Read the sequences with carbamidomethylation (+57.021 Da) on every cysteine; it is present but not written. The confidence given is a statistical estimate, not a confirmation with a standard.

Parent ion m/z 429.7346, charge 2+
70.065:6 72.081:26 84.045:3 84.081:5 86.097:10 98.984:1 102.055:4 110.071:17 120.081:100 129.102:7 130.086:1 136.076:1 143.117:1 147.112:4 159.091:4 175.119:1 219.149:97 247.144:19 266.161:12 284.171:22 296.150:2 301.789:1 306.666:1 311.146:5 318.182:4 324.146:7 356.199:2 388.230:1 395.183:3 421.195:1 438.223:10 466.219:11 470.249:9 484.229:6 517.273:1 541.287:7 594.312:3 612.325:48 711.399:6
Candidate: FVAAWHK, 99%
Elemental formula: C43H59N11O8
Error: -0.2 ppm
Explained intensity: 88%
Bonds covered: 6 of 6
Protein's organism: Sordaria macrospora
Precursor neutral mass: 857.455 Da
Cleavage: one end was not made by the enzyme
Fragment matches:
70.065 6 ?
72.081 26 imm(V)
84.045 3 ?
84.081 5 imm(K-NH3)
86.097 10 ?
98.984 1 ?
102.055 4 ?
110.071 17 imm(H)
120.081 100 imm(F)
129.102 7 y1-H2O
130.086 1 y1-NH3
136.076 1 ?
143.117 1 ?
147.112 4 y1
159.091 4 imm(W)
175.119 1 ?
219.149 97 a2
247.144 19 b2
266.161 12 y2-H2O
284.171 22 y2
296.150 2 WH-CO internal
301.789 1 ?
306.666 1 y5++
311.146 5 ?
318.182 4 b3
324.146 7 WH internal
356.199 2 y6++
388.230 1 ?
395.183 3 AWH internal
421.195 1 ?
438.223 10 ?
466.219 11 AAWH internal
470.249 9 y3
484.229 6 ?
517.273 1 ?
541.287 7 y4
594.312 3 ?
612.325 48 y5
711.399 6 y6

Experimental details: Source organism: Sordaria macrospora. Sample conditions: strain: R19027 (wild type); genotype: wild type; genome: PRJNA391581; material: mycelium; time: 7 days; medium: BMM liquid medium; method: trypsin digestion, pH 8. The protein sample was treated with trypsin for digestion.